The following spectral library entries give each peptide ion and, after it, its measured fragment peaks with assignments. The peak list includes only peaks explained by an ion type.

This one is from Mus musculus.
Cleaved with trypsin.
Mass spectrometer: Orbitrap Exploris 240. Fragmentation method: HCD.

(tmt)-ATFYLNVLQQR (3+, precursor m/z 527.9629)
mz 120.079 intensity 164 F immonium
mz 136.074 intensity 793 Y immonium
mz 158.090 intensity 51 y1-NH3
mz 175.116 intensity 249 y1
mz 186.121 intensity 102 int NV-CO
mz 214.115 intensity 62 int NV
mz 228.131 intensity 42 int LN
mz 230.166 intensity 108 whole tag
mz 242.146 intensity 37 int LQ
mz 257.120 intensity 28 int QQ
mz 286.146 intensity 119 y2-NH3
mz 301.202 intensity 120 b1
mz 303.173 intensity 79 y2
mz 327.196 intensity 22 int LNV
mz 374.254 intensity 50 a2
mz 384.238 intensity 38 b2-H2O
mz 402.249 intensity 325 b2
mz 413.219 intensity 43 y3-H2O
mz 414.203 intensity 87 y3-NH3
mz 431.229 intensity 305 y3
mz 521.320 intensity 240 a3
mz 522.281 intensity 20 parent-NH3 3+
mz 531.306 intensity 90 b3-H2O
mz 544.311 intensity 609 y4
mz 549.315 intensity 999 b3
mz 643.378 intensity 169 y5
mz 684.381 intensity 333 a4
mz 712.374 intensity 895 b4
mz 740.392 intensity 99 y6-NH3
mz 757.418 intensity 332 y6
mz 797.466 intensity 25 a5
mz 825.458 intensity 204 b5
mz 853.474 intensity 50 y7-NH3
mz 870.502 intensity 59 y7
mz 939.496 intensity 131 b6
Assignment confidence: firm, 99%

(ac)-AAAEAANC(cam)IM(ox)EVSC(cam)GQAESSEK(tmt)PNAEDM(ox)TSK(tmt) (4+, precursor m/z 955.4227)
mz 114.054 intensity 50 b1
mz 133.041 intensity 106 C(cam) immonium
mz 157.095 intensity 54 a2
mz 185.089 intensity 999 b2
mz 228.131 intensity 124 a3
mz 230.166 intensity 465 whole tag
mz 256.125 intensity 842 b3
mz 272.120 intensity 284 int AAE
mz 343.156 intensity 60 int AAEA
mz 346.113 intensity 181 int ANC(cam)
mz 358.138 intensity 53 int M(ox)EV-H2O
mz 376.148 intensity 120 int M(ox)EV
mz 376.270 intensity 210 y1
mz 385.166 intensity 724 b4
mz 388.159 intensity 81 int NC(cam)I
mz 390.163 intensity 60 int IM(ox)E
mz 417.148 intensity 51 int AANC(cam)
mz 421.151 intensity 77 int C(cam)IM(ox)
mz 433.143 intensity 42 int SC(cam)GQ
mz 456.202 intensity 519 b5
mz 463.301 intensity 325 y2
mz 527.237 intensity 160 b6
mz 535.192 intensity 49 int NC(cam)IM(ox)
mz 550.190 intensity 73 int C(cam)IM(ox)E
mz 564.346 intensity 223 y3
mz 574.331 intensity 59 int SEK(tmt)
mz 619.291 intensity 39 y9 2+
mz 647.382 intensity 327 y4-CH4SO
mz 661.362 intensity 145 int SSEK(tmt)
mz 711.378 intensity 87 y4
mz 762.406 intensity 188 y5-CH4SO
mz 765.918 intensity 140 y10-CH4SO 2+
mz 797.917 intensity 75 y10 2+
mz 798.416 intensity 114 y10 2+ isotope
mz 801.304 intensity 162 b8
mz 826.403 intensity 96 y5
mz 873.951 intensity 117 y12-CH4SO 2+
mz 891.450 intensity 79 y6-CH4SO
mz 905.954 intensity 78 y12 2+
mz 917.467 intensity 191 y13-CH4SO 2+
mz 917.970 intensity 279 y13-CH4SO 2+ isotope
mz 949.467 intensity 137 y13 2+
mz 962.486 intensity 65 y7-CH4SO
mz 981.987 intensity 163 y14-CH4SO 2+
mz 982.489 intensity 235 y14-CH4SO 2+ isotope
mz 1013.987 intensity 100 y14 2+
mz 1017.508 intensity 158 y15-CH4SO 2+
mz 1018.007 intensity 215 y15-CH4SO 2+ isotope
mz 1049.505 intensity 89 y15 2+
mz 1076.527 intensity 48 y8-CH4SO
mz 1110.043 intensity 105 y17-CH4SO 2+
mz 1142.046 intensity 54 y17 2+
mz 1173.575 intensity 394 y9-CH4SO
mz 1233.571 intensity 120 y19-CH4SO 2+
mz 1234.076 intensity 240 y19-CH4SO 2+ isotope
mz 1237.570 intensity 186 y9
mz 1265.566 intensity 65 y19 2+
Assignment confidence: firm, 99%